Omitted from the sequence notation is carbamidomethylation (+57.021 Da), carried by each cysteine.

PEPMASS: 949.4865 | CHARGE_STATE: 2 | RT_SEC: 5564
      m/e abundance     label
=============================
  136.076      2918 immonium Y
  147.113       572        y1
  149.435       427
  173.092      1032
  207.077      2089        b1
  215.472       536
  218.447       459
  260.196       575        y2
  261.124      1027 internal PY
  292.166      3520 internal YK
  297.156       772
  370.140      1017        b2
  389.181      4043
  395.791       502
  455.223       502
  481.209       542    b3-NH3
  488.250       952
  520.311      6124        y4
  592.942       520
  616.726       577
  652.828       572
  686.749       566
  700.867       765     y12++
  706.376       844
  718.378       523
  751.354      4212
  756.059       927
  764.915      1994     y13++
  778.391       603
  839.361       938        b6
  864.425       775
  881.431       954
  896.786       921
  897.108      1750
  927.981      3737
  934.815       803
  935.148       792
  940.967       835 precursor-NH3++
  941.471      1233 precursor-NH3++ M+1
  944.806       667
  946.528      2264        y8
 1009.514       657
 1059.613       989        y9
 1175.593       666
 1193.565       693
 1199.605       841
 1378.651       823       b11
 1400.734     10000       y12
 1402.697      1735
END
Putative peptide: (+43.01)-YYKPEDLPETVPYLK (very high, 99%)
Mods: carbamylation on the N-terminus; Formula: C90H132N18O27; Mass error: +4.0 ppm; Matched intensity: 53%; Backbone bonds with an ion: 8 of 14; Organism: Homo sapiens; Stretches of unproven order: P4-D6, P8-V11, P12-Y13

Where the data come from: Taxon: Homo sapiens. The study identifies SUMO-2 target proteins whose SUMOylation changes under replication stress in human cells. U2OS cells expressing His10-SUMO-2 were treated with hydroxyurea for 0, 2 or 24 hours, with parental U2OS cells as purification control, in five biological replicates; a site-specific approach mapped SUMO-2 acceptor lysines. Sample conditions: strain: U2OS; treatment: hydroxyurea; time: 2 h; extract: His10-SUMO-2 conjugate purification (denaturing). Cleavage enzyme: trypsin. The peptide ions were fragmented by HCD.